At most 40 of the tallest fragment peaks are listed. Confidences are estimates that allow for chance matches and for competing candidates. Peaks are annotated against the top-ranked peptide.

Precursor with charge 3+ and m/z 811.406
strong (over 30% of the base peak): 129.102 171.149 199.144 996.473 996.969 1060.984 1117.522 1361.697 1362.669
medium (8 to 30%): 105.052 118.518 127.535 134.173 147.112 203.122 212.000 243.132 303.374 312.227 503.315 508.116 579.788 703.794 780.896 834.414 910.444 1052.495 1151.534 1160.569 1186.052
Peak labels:
147.112 → y1
503.315 → y4
834.414 → y7
1151.534 → y10
1361.697 → y12
780.896 → y14^2
910.444 → y17^2
996.473 → y19^2
1060.984 → y20^2
1117.522 → y21^2
199.144 → b2
312.227 → b3
129.102 → y1-H2O
1052.495 → y20-NH3^2
171.149 → a2
243.132 → LE internal
996.969 → y19^2 isotope
Matches:
1. VVLEGDSGDAKPITSEESDKEVK: strong
Matched intensity: 72%; Cleavages seen: 10 of 22; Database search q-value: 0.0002; Residues whose order the peaks leave open: G5-D6, S7-D9, A10-K11, P12-I13, T14-E16, E17-D19, K20-V22

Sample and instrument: Protein digestion was performed with trypsin. The peptide ions were fragmented by HCD; the mass spectrometer was Q Exactive.